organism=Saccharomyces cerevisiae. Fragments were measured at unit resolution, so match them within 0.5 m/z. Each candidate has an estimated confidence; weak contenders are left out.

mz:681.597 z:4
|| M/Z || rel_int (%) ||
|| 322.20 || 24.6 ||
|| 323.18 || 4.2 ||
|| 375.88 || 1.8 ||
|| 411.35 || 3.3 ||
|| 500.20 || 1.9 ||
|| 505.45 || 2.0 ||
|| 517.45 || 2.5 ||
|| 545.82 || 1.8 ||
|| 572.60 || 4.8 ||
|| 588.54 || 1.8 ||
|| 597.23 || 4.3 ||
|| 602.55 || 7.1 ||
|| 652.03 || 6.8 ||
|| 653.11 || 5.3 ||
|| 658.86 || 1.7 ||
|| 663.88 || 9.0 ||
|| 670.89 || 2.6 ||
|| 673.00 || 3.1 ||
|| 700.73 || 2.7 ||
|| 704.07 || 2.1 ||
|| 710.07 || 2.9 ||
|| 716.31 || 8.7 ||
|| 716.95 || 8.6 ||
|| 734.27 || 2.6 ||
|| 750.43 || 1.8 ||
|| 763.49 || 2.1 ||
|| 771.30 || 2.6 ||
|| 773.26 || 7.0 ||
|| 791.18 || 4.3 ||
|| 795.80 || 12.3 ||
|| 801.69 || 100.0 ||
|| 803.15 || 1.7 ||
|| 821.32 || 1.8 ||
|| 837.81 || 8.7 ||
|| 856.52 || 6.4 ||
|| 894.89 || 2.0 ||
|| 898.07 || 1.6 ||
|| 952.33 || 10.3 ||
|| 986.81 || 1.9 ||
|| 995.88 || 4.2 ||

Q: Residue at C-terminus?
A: Arginine, i.e. R.

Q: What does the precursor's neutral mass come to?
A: Computed: 2722.359 Da. Method: (m/z − 1.00728) × 4.

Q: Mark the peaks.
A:
y(2): 322.20
y(4): 597.23
y(5): 734.27
y(6)^2+: 411.35
b(4)^2+: 517.45
b(6)^2+: 602.55
b(7)^2+: 652.03
b(9)^2+: 773.26
b(10)^2+: 837.81
b(12)^2+: 952.33
b(16)^3+: 801.69
y(5)-H2O or b(8)^2+: 716.31

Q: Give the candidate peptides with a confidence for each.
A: (tmt)-K(tmt)YPWGLVEIENDSHC(cam)DFR
Match probability: 99%

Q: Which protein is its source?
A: Cell division control protein 12 (CDC12, P32468), residues 264 to 281.

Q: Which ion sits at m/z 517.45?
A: m/z 517.45: b(4)^2+, the first 4 residues (KYPW), charge 2+.

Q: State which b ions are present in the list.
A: b4, b6, b7, b9, b10, b12 and b16.